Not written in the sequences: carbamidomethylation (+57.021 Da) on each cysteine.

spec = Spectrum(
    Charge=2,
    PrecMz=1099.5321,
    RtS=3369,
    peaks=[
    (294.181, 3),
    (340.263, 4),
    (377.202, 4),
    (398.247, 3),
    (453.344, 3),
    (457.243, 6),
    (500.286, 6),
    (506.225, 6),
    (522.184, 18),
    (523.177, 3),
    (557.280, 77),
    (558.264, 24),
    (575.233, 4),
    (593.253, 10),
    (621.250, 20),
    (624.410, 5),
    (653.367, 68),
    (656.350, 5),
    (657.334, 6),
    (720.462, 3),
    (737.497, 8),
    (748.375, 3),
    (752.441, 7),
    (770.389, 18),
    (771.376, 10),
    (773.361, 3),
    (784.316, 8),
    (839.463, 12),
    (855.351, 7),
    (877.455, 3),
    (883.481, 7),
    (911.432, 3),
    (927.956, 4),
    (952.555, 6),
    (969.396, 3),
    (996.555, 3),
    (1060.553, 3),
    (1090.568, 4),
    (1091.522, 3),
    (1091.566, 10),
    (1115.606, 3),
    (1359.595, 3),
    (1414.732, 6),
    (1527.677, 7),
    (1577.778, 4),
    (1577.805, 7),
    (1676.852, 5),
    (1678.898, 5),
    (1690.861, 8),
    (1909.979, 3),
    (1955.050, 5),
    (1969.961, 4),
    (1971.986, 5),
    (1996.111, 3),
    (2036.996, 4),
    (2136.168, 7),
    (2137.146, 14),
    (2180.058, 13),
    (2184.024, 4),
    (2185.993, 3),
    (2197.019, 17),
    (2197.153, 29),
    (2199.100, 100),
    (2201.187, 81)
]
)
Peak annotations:
y2: 294.18
y3: 457.24
y5: 653.37
y6: 752.44
y7: 839.46
y8: 952.56
y9: 1115.61
y12: 1414.73
y13: 1577.81
y14: 1676.85
b5: 522.18
b6: 621.25
b7: 784.32
b8: 855.35
b9: 969.40
b12: 1359.60
b14-18: 1527.68
a6: 593.25
Top hit: DGYDAVYANNYLSVPVYFK (99%)
Error: +5.8 ppm
Bonds covered: 12 of 18
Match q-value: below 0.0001
Protein's organism: Chryseobacterium nematophagum
Neutral mass: 2197.050 Da

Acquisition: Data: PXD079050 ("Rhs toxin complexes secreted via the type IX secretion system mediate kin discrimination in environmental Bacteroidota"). Organism: Chryseobacterium nematophagum. The sample: material: culture supernatant (secreted proteins); genotype: wild type; time: overnight culture; extract: TCA precipitation. Digestion protease: trypsin. Instrument: timsTOF HT.